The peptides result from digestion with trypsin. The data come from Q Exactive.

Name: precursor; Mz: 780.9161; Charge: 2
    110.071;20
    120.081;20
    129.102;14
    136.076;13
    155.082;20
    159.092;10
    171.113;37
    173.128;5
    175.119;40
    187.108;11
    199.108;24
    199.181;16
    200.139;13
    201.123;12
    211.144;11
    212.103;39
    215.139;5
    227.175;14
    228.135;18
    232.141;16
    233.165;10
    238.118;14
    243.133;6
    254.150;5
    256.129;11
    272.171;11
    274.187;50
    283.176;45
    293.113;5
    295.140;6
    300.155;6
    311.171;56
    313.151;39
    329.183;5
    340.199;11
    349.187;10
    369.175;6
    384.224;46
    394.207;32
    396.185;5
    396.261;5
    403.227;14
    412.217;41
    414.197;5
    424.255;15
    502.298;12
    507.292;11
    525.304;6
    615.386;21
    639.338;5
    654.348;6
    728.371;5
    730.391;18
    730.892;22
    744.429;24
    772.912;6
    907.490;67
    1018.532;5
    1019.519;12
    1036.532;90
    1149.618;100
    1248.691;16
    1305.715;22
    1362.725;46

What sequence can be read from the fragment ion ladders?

The 2+ precursor ion, m/z 780.9161, has neutral mass 1559.818 Da.

Take water plus a proton (19.018) as the start and read the y series from the C-terminus:
y1 175.119: +156.101 = R
y2 274.187: +99.068 = V
y3 403.227: +129.040 = E
y4 502.298: +99.071 = V
y5 615.386: +113.088 = L/I
y6 744.429: +129.043 = E
y7 907.490: +163.061 = Y
y8 1036.532: +129.042 = E
y9 1149.618: +113.086 = L/I
y10 1248.691: +99.073 = V
y11 1305.715: +57.024 = G
y12 1362.725: +57.010 = G
Gap from the last y ion to MH+: 198.10 = maybe P + T; order not shown

b ladder from the N-terminus, baseline proton = 1.007:
b2 199.108: +198.101 = maybe P + T; order not shown
b3 256.129: +57.021 = G
b4 313.151: +57.022 = G
b5 412.217: +99.066 = V
b6 525.304: +113.087 = L/I
b7 654.348: +129.044 = E

Together the steps give [198.101 Da]GGVLEYELVEVR, with each open stretch written as its mass. L stands for leucine or isoleucine, which have the same mass.

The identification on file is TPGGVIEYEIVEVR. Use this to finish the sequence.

- TP: calculated 198.100, observed 198.101
Calculated mass 1559.820 Da; observed 1559.818 Da.

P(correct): 0.99
Labelled peaks: imm(Y) = 136.076, internal-PG = 155.082, a2 = 171.113, y1 = 175.119, b2 = 199.108, internal-PGG = 212.103, internal-IE-CO = 215.139, a3 = 228.135, b3-H2O = 238.118, internal-IE = 243.133, b3 = 256.129, y2 = 274.187, internal-EY = 293.113, b4-H2O = 295.140, internal-PGGV = 311.171, b4 = 313.151, a5 = 384.224, b5-H2O = 394.207, y3 = 403.227, b5 = 412.217, internal-PGGVI = 424.255, y4 = 502.298, b6-H2O = 507.292, b6 = 525.304, y5 = 615.386, b7 = 654.348, y13^2 = 730.391, y13^2 isotope = 730.892, y6 = 744.429, y7 = 907.490, y8-H2O = 1018.532, y8-NH3 = 1019.519, y8 = 1036.532, y9 = 1149.618, y10 = 1248.691, y11 = 1305.715, y12 = 1362.725